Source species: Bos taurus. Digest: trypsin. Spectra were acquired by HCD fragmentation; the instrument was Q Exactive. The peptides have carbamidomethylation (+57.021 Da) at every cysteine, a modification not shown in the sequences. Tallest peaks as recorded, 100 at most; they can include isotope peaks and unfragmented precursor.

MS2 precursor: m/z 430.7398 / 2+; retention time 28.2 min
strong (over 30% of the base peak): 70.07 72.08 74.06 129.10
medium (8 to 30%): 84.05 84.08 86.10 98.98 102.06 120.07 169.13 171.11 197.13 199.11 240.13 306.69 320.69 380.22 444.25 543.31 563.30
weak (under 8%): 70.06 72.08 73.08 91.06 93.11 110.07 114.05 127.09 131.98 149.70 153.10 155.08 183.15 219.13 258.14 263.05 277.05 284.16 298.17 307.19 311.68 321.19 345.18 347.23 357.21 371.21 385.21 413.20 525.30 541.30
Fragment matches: {"120.07": "y1", "219.13": "y2", "347.23": "y3", "563.30": "y5", "380.22": "y7++", "199.11": "b2", "298.17": "b3", "385.21": "b4", "371.21": "b7++", "102.06": "y1-H2O", "74.06": "a1", "171.11": "a2", "357.21": "a4", "169.13": "PV-CO internal", "197.13": "PV internal", "240.13": "EK-H2O internal", "258.14": "EK internal", "284.16": "PVS internal", "345.18": "SEK internal", "413.20": "PVSE internal", "444.25": "VSEK internal", "541.30": "PVSEK internal", "70.07": "imm P", "72.08": "imm V", "84.05": "imm E-H2O", "84.08": "imm K-NH3", "73.08": "imm V isotope"}
Match: TPVSEKVT
Confidence in the match: very strong, 99%
Modified residues: none
Formula: C37H65N9O14
Theoretical neutral mass: 859.4651 Da
Matched intensity: 71%
Protein match: Albumin (ALB, P02769)
Measured neutral mass: 859.465 Da
Peptide ends: one end was not made by the enzyme